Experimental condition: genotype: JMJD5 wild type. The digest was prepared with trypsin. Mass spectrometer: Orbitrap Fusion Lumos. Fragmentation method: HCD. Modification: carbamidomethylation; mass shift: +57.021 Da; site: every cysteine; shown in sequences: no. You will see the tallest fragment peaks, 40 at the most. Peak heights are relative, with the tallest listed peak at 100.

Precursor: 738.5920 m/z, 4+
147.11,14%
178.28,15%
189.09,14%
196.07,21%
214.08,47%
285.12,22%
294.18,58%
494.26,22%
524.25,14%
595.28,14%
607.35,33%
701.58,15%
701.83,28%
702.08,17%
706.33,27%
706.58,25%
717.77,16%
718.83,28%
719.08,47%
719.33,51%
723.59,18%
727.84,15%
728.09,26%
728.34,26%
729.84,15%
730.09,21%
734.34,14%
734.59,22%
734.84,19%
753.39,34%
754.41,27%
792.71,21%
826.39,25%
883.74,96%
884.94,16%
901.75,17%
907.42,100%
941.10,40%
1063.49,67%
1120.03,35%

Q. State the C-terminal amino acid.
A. The residue is lysine (K).

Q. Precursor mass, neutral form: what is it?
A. The calculation (m/z − 1.00728) × 4 returns 2950.339 Da.

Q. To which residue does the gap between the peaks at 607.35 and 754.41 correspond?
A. Peak-to-peak difference 147.06; matches phenylalanine (F), residue mass 147.07.

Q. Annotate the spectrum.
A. 147.11 -> y1, 294.18 -> y2, 494.26 -> y4, 607.35 -> y5, 754.41 -> y6, 753.39 -> y12^2, 1063.49 -> y18^2, 1120.03 -> y19^2, 792.71 -> y20^3, 826.39 -> y21^3, 883.74 -> y23^3, 907.42 -> y24^3, 941.10 -> y25^3, 214.08 -> b2-H2O, 285.12 -> b3-H2O, 734.34 -> parent-NH3^4, 734.59 -> parent-NH3^4 M+1, 734.84 -> parent-NH3^4 M+2

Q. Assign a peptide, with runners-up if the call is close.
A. [Carbamyl]-STAGDTHLGGEDFDNRMVNHFIAEFK (good)

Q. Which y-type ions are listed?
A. y1, y2, y4, y5, y6, y12, y18, y19, y20, y21, y23, y24 and y25.

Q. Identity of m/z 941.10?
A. Ion y25^3 is the peak at m/z 941.10: the last 25 residues (TAGDTHLGGEDFDNRMVNHFIAEFK), charge 3+.

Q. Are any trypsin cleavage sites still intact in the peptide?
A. 1 found, after R16.

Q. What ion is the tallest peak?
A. m/z 907.42 corresponds to y24^3, i.e. the last 24 residues (AGDTHLGGEDFDNRMVNHFIAEFK), charge 3+.